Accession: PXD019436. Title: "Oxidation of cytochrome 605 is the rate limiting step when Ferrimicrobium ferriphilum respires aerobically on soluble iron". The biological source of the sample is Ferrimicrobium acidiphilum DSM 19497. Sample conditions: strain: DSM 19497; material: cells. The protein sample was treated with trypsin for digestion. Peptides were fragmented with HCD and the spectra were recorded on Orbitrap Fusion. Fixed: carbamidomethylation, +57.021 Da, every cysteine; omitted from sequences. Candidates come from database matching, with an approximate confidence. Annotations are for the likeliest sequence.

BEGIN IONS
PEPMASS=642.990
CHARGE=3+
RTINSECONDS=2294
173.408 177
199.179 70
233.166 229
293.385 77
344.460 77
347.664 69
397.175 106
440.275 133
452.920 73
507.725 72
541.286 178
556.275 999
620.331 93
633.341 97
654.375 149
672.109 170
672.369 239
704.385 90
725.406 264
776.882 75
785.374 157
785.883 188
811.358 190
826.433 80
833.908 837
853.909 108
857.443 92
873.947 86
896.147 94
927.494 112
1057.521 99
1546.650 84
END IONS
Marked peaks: 541.29 = y_4, 654.38 = y_5, 725.41 = y_6, 927.49 = y_8, 785.37 = y_15 2+, 833.91 = y_16 2+, 556.28 = y_16 3+, 233.17 = a_2
What it could be:
* LFPPDSANGTAMALWAHK, fairly high, 90%
Modified residues: none
Calculated mass: 1925.9458 Da
Bonds covered: 6 of 17
Source protein: Receptor family ligand binding region (FEAC_17160, A0A0D8FU55)
Protein positions: 155-172
Taxon: Ferrimicrobium acidiphilum